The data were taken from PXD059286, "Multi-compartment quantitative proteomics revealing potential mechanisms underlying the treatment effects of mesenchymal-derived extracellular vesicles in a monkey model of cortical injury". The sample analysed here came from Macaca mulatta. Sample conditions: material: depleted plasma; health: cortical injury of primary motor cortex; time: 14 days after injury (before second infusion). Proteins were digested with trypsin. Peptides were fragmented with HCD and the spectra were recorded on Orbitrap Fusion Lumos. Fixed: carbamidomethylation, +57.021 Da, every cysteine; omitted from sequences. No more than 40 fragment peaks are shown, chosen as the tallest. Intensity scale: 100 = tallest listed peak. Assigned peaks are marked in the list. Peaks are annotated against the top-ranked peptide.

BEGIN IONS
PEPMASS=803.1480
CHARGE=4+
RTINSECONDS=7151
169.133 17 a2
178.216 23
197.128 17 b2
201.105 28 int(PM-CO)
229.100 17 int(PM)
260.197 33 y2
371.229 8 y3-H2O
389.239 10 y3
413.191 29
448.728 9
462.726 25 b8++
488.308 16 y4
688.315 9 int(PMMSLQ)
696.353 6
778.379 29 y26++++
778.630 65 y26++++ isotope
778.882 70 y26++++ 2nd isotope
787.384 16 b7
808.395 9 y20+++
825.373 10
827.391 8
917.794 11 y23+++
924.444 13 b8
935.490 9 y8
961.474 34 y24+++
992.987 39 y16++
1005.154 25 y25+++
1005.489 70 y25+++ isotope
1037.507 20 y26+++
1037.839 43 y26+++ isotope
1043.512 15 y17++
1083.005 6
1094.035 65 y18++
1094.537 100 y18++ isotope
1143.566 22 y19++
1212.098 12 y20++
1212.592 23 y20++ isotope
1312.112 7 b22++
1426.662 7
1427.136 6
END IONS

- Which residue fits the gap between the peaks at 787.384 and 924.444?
  The match is histidine (H): gap 137.060, residue mass 137.059.

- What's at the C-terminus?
  K, that is, lysine.

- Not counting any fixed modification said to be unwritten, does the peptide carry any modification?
  Modifications to report: none.

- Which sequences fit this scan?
  VPMMSLQHVTTPYFRDEELSCTVVELK 99%